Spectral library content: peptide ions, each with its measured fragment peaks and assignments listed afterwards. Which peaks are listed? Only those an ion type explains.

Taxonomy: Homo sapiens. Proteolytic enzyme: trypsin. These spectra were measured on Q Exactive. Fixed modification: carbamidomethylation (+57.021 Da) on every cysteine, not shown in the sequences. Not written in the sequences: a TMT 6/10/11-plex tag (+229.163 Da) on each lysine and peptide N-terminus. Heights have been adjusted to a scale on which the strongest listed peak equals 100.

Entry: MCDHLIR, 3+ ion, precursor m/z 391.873
	104.053 = 6% "immonium M"
	110.072 = 100% "immonium H"
	112.087 = 4% "immonium R-NH3"
	133.043 = 8% "immonium C(cam)"
	158.092 = 7% "y(1)-NH3"
	175.119 = 45% "y(1)"
	199.181 = 12% "LI-CO internal"
	223.155 = 5% "HL-CO internal"
	225.098 = 3% "DH-CO internal"
	227.175 = 3% "LI internal"
	230.170 = 18% "intact tag"
	251.150 = 6% "HL internal"
	253.094 = 3% "DH internal"
	271.176 = 9% "y(2)-NH3"
	288.203 = 25% "y(2)"
	333.216 = 6% "a(1)"
	361.210 = 16% "b(1)"
	378.163 = 3% "b(4)-H2O++"
	384.261 = 3% "y(3)-NH3"
	401.287 = 27% "y(3)"
	493.248 = 5% "a(2)"
	521.242 = 8% "b(2)"
	538.345 = 16% "y(4)"
	636.268 = 27% "b(3)"
	745.334 = 17% "a(4)"
	773.324 = 3% "b(4)"
	813.403 = 3% "y(6)"
Probability: 99%

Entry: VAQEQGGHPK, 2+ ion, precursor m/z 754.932
	110.071 = 22% "immonium H"
	230.170 = 100% "intact tag"
	301.244 = 19% "a(1)"
	329.238 = 21% "b(1)"
	372.283 = 10% "a(2)"
	376.274 = 9% "y(1)"
	400.276 = 14% "b(2)"
	473.329 = 57% "y(2)"
	528.336 = 11% "b(3)"
	657.378 = 12% "b(4)"
Probability: 99%

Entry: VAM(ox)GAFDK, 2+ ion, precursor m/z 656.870
	230.170 = 100% "intact tag"
	301.244 = 69% "a(1)"
	329.239 = 38% "b(1)"
	372.281 = 5% "a(2)"
	376.276 = 50% "y(1)"
	400.276 = 23% "b(2)"
	483.313 = 9% "b(3)-CH4SO"
	491.302 = 8% "y(2)"
	540.334 = 8% "b(4)-CH4SO"
	611.371 = 11% "b(5)-CH4SO"
	638.372 = 11% "y(3)"
	709.408 = 6% "y(4)"
	758.439 = 6% "b(6)-CH4SO"
	766.429 = 21% "y(5)"
	849.466 = 15% "y(6)-CH4SO"
	873.466 = 19% "b(7)-CH4SO"
	920.504 = 28% "y(7)-CH4SO"
Probability: 99%

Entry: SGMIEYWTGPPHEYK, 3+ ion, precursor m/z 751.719
	110.071 = 27% "immonium H"
	136.076 = 38% "immonium Y"
	155.082 = 8% "GP internal"
	159.092 = 61% "immonium W"
	207.124 = 6% "PH-CO internal"
	230.170 = 72% "intact tag"
	235.119 = 16% "PH internal"
	317.203 = 8% "b(1)"
	364.162 = 5% "PHE internal"
	374.224 = 13% "b(2)"
	376.276 = 47% "y(1)"
	477.269 = 15% "a(3)"
	505.264 = 48% "b(3)"
	539.339 = 45% "y(2)"
	590.354 = 13% "a(4)"
	618.348 = 33% "b(4)"
	650.370 = 8% "y(3)-H2O"
	719.396 = 16% "a(5)"
	747.391 = 100% "b(5)"
	805.440 = 39% "y(4)"
	882.459 = 17% "a(6)"
	902.494 = 39% "y(5)"
	910.454 = 44% "b(6)"
	999.546 = 13% "y(6)"
	1068.534 = 7% "a(7)"
	1096.532 = 6% "b(7)"
Probability: 99%